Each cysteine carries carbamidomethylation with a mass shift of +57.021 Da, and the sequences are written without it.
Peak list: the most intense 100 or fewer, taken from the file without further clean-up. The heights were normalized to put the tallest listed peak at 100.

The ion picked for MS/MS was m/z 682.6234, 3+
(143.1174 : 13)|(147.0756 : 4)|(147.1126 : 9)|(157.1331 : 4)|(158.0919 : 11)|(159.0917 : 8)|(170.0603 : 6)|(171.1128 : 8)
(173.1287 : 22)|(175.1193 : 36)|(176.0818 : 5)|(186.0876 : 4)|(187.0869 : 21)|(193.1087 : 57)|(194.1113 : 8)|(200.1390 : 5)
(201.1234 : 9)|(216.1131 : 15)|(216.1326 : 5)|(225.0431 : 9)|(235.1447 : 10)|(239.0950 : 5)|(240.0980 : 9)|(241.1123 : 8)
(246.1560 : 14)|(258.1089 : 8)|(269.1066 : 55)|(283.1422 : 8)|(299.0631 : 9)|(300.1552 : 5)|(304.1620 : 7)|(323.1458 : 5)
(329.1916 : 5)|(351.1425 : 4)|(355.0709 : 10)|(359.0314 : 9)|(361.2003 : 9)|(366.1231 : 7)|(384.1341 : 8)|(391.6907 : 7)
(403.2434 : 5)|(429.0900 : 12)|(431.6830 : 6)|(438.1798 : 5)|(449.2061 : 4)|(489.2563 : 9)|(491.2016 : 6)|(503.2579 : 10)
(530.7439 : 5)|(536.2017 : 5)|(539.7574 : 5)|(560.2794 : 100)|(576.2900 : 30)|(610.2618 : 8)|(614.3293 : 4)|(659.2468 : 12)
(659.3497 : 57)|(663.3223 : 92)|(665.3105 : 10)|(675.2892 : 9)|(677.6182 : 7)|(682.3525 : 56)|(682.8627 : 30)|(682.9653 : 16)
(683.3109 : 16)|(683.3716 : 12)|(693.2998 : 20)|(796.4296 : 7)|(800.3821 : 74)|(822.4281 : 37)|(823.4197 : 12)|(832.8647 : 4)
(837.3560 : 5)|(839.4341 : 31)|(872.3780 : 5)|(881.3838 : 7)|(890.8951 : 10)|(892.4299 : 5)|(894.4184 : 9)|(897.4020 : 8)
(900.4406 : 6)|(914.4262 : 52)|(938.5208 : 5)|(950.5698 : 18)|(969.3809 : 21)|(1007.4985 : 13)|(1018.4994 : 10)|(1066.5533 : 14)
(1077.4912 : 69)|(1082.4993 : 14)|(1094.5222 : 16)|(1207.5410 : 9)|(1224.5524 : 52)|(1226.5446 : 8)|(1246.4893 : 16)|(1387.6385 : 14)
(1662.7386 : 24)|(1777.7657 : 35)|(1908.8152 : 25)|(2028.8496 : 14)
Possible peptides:
1. HMN[Deamidated]STSYFYNHSSQWR - almost certain
Chemical formula: C90H120N26O28S
Theoretical neutral mass: 2044.8486 Da
Share of listed intensity explained: 42%
Bonds covered: 13 of 15
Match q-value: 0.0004
Measured neutral mass: 2044.848 Da
Residues whose order the peaks leave open: S4-S6
Fragment assignments: 158.0919 -> y1-NH3; 159.0917 -> immonium W; 175.1193 -> y1; 241.1123 -> a2; 269.1066 -> b2; 361.2003 -> y2; 366.1231 -> b3-H2O; 384.1341 -> b3; 391.6907 -> y6-H2O++; 449.2061 -> y7-NH3++; 489.2563 -> y3; 576.2900 -> y4; 659.2468 -> b6; 663.3223 -> y5; 800.3821 -> y6; 897.4020 -> y7-NH3; 914.4262 -> y7; 969.3809 -> b8; 1077.4912 -> y8; 1207.5410 -> y9-NH3; 1224.5524 -> y9; 1246.4893 -> b10; 1387.6385 -> y10; 1662.7386 -> y13; 1777.7657 -> y14; 1908.8152 -> y15

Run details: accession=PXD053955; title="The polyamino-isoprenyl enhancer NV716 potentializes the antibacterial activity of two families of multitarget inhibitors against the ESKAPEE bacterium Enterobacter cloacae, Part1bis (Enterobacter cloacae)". The sample was obtained from Enterobacter cloacae. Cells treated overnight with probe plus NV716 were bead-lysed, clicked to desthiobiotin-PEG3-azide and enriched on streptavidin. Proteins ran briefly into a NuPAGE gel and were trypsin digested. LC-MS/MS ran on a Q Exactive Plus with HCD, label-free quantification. Sample details: strain: ATCC 23355; material: cell lysate; extract: streptavidin enrichment of click-labelled proteins. Proteins were digested with trypsin. Mass spectrometer: Q Exactive Plus. Note that fragments of known charge are reported as if singly charged.